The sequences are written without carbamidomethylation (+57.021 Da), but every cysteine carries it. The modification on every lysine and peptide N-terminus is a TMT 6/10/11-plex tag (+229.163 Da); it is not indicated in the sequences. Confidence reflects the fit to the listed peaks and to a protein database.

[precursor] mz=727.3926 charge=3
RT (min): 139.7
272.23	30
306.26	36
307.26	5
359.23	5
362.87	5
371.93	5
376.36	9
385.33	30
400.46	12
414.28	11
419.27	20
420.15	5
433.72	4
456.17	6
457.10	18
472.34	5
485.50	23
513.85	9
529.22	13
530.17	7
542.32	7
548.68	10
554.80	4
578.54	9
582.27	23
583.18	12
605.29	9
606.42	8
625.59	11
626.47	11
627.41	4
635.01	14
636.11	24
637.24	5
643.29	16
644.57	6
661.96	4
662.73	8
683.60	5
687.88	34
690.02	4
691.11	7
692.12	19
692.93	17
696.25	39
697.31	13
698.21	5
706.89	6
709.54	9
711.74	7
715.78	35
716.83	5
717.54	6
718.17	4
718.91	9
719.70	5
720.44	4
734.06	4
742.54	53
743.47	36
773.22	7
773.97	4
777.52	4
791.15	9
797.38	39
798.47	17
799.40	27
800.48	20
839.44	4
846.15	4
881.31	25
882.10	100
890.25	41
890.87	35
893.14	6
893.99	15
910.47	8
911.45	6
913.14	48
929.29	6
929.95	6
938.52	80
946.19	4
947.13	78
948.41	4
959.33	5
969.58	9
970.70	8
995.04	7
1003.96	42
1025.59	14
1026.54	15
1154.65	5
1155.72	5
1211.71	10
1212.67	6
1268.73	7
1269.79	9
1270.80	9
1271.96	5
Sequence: AIQTVGLGGEDLTNYLMR - 0.99
Modified residues: only the fixed ones; Theoretical neutral mass: 2179.1510 Da; Matched intensity: 37%; Bond coverage: 16 of 17; Protein's organism: Paratrimastix pyriformis
Peak annotations:
mz,ion
306.26,y2
419.27,y3
582.27,y4
696.25,y5
797.38,y6
910.47,y7
1025.59,y8
1154.65,y9
1211.71,y10
1268.73,y11
635.01,y11²⁺
414.28,b2
542.32,b3
643.29,b4
742.54,b5
799.40,b6
400.46,b6²⁺
969.58,b8
485.50,b8²⁺
1026.54,b9
513.85,b9²⁺
1155.72,b10
578.54,b10²⁺
1270.80,b11
636.11,b11²⁺
881.31,b15²⁺
1003.96,b17²⁺
791.15,b14-H2O²⁺
420.15,y3 iso1
697.31,y5 iso1
798.47,y6 iso1
911.45,y7 iso1
1212.67,y10 iso1
1271.96,b11 iso1

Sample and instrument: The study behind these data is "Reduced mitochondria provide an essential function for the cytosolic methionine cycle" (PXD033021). Species: Paratrimastix pyriformis. Recorded for this sample: material: cells; tmt channels: differential centrifugation subcellular fractions (LOPIT). Cleaved with trypsin. Which instrument and fragmentation? Orbitrap Fusion and CID. Fragment masses are of low resolution, good to about 0.5 m/z.